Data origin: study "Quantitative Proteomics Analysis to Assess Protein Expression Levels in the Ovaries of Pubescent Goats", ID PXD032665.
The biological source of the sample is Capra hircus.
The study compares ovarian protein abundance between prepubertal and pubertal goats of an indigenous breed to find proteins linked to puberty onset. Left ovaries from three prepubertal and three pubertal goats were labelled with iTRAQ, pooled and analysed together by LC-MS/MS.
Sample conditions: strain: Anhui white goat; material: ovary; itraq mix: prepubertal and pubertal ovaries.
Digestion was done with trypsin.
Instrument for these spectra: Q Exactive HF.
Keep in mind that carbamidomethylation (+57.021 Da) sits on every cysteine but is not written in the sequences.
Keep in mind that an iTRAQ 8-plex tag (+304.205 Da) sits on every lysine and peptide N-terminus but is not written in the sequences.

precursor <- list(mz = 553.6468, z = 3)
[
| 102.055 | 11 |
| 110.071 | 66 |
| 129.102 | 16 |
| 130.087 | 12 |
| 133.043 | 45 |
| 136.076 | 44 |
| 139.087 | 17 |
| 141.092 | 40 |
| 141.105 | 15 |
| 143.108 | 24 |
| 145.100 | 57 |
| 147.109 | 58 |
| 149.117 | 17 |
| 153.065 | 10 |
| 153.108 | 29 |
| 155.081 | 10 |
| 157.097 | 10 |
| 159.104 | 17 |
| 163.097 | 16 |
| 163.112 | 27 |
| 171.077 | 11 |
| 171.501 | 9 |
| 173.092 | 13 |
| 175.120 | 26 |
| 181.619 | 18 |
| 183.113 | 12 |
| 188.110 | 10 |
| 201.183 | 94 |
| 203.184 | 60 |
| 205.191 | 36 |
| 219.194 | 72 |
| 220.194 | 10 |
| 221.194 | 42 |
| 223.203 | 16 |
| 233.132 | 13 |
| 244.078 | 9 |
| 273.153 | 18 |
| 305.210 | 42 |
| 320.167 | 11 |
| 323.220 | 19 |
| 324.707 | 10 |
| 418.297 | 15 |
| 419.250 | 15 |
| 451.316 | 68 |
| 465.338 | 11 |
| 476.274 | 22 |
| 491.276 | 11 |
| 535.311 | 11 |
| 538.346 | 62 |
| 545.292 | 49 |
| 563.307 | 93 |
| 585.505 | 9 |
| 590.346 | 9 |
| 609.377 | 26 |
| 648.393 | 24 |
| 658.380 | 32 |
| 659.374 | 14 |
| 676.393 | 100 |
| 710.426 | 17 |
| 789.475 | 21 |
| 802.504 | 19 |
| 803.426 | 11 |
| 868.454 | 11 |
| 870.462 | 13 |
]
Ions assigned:
- imm C(cam), 133.043
- tag ion, 305.210
- b(1), 419.250
- y(1), 451.316
- b(2), 476.274
- a(3), 535.311
- y(2), 538.346
- b(3)-18, 545.292
- b(3), 563.307
- y(3), 609.377
- a(4), 648.393
- b(4)-18, 658.380
- b(4), 676.393
- y(4), 710.426
- b(5), 789.475
- y(5), 870.462
Ranked matches:
- NGSLICTASK - 0.99
Calculated monoisotopic mass: 1657.9283 Da
Error: -5.8 ppm
Bond coverage: 9 of 9
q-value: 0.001
Neutral mass: 1657.919 Da
Order not shown by the fragments: none